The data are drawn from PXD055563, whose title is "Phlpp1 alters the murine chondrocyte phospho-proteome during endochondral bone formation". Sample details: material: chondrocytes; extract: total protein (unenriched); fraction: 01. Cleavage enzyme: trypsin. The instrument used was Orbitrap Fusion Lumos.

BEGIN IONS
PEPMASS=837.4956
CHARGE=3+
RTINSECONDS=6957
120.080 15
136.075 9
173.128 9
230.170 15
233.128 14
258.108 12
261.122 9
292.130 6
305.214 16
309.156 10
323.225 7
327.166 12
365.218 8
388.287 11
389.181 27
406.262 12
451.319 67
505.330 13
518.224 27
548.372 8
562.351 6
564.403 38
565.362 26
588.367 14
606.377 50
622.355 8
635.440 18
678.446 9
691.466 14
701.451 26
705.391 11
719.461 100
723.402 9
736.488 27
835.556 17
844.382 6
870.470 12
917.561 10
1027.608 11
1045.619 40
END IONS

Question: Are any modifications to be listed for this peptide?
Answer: Yes, it is modified: a TMTpro tag on the N-terminus and a TMTpro tag on K17.

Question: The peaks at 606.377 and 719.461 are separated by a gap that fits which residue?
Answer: Peak-to-peak difference 113.084; matches leucine or isoleucine (L/I), residue mass 113.084.

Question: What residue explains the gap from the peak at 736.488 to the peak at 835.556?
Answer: The interval measures 99.068 and matches valine (V), residue mass 99.068.

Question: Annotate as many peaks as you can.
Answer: 451.319 -> y1 +K[TMTpro], 564.403 -> y2 +L, 635.440 -> y3 +A, 736.488 -> y4 +T, 835.556 -> y5 +V, 406.262 -> b1 +[TMTpro]-T, 505.330 -> b2 +V, 606.377 -> b3 +T, 719.461 -> b4 +I, 917.561 -> b6 +PT, 1045.619 -> b7 +Q, 588.367 -> b3-H2O, 701.451 -> b4-H2O, 1027.608 -> b7-H2O, 691.466 -> a4, 233.128 -> PY-CO internal, 258.108 -> QE internal, 261.122 -> PY internal, 292.130 -> YQ internal, 309.156 -> PTQ-H2O internal, 327.166 -> PTQ internal, 389.181 -> QPY internal, 518.224 -> PYQE internal, 136.075 -> imm. Y, 305.214 -> cleaved tag

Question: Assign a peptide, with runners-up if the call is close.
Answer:
* [TMTpro]-TVTIPTQPYQEIVTALK[TMTpro] | 99%

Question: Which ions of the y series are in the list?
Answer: y1, y2, y3, y4 and y5.

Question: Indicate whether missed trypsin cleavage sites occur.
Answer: No, none.

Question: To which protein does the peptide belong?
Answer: Wings apart-like protein homolog (Wapl, Q65Z40), residues 617 to 633.

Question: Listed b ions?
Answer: b1, b2, b3, b4, b6 and b7.